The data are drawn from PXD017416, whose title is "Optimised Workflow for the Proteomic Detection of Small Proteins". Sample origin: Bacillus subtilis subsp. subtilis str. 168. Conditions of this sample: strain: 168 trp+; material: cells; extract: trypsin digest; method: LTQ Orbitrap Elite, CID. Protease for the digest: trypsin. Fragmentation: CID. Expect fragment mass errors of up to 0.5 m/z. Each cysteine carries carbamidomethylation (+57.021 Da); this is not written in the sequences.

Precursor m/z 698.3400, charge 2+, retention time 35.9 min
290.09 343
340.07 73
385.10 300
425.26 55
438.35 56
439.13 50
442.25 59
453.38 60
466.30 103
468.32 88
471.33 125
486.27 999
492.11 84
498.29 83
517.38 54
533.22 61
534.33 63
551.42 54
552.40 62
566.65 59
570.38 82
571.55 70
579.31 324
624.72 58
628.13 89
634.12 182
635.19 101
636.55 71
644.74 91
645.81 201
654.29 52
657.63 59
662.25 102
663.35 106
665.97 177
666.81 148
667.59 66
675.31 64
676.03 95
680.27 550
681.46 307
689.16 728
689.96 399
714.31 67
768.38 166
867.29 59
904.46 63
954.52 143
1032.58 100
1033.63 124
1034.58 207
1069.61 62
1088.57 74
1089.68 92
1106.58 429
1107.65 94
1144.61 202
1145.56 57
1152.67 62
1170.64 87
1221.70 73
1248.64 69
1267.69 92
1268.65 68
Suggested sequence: KPTDSVYISN[Deamidated]DR [0.99]
Modified residues: deamidation on N10; Elemental formula: C59H94N16O23; Bond coverage: 9 of 11; Protein: 5-deoxy-glucuronate isomerase (iolB, P42413); Residues: 86-97; Order taken from the database: Y7-I8, S9-N10
What each peak is: precursor-H2O(2+) at 689.16, b10 at 1106.58, y2 at 290.09, y6(2+) at 385.10, y6 at 768.38, y8 at 954.52, b10 isotope at 1107.65, y11 at 1267.69, b10-NH3 at 1089.68, b6 at 628.13, y10 at 1170.64, y4 at 492.11, b10-H2O at 1088.57, b11 at 1221.70, y11 isotope at 1268.65, b8 at 904.46, y9 at 1069.61, y10-H2O at 1152.67, y7 at 867.29, b4 at 442.25, b4-NH3 at 425.26